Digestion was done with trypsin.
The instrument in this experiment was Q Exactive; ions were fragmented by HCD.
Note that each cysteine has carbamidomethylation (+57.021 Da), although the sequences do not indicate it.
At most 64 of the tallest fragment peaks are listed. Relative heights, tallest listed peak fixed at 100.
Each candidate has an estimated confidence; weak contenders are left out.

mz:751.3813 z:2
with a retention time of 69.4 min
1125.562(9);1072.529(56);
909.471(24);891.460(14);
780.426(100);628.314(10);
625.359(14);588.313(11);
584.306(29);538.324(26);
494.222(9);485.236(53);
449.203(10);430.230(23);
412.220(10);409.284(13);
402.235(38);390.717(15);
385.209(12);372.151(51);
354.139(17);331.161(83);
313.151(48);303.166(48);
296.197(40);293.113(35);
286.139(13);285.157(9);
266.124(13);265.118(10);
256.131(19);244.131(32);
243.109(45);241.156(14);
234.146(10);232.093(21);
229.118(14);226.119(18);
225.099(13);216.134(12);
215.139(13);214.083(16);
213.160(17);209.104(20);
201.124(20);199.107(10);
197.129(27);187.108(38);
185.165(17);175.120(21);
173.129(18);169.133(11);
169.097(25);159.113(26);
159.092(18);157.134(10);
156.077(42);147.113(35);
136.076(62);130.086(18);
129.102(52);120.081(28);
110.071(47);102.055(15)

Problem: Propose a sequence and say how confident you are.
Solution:
#1 VSSGVYEPVVIESH [very strong]

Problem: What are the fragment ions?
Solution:
- imm E, 102.055
- imm H, 110.071
- imm Y, 136.076
- y1, 156.077
- a2, 159.113
- b2-H2O, 169.097
- PV-CO internal, 169.133
- VI-CO internal, 185.165
- b2, 187.108
- PV internal, 197.129
- VI internal, 213.160
- SSG-H2O internal, 214.083
- y2-H2O, 225.099
- SGV-H2O internal, 226.119
- SSG internal, 232.093
- y2, 243.109
- SGV internal, 244.131
- b3-H2O, 256.131
- YE-CO internal, 265.118
- YE internal, 293.113
- PVV internal, 296.197
- a4, 303.166
- b4-H2O, 313.151
- b4, 331.161
- y3-H2O, 354.139
- y3, 372.151
- y7(2+), 390.717
- a5, 402.235
- PVVI internal, 409.284
- b5-H2O, 412.220
- b5, 430.230
- GVYE internal, 449.203
- y4, 485.236
- PVVIE internal, 538.324
- y5, 584.306
- PVVIES internal, 625.359
- y7, 780.426
- y8-H2O, 891.460
- y8, 909.471
- y9, 1072.529

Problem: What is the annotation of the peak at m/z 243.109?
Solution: m/z 243.109 is labelled y2, which refers to the last 2 residues (SH), charge 1+.

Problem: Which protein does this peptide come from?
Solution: Early estrogen-induced gene 1 protein (EEIG1, Q5T9C2, Homo sapiens), residues 371 to 384; the same sequence is also encoded elsewhere (other genes: 1).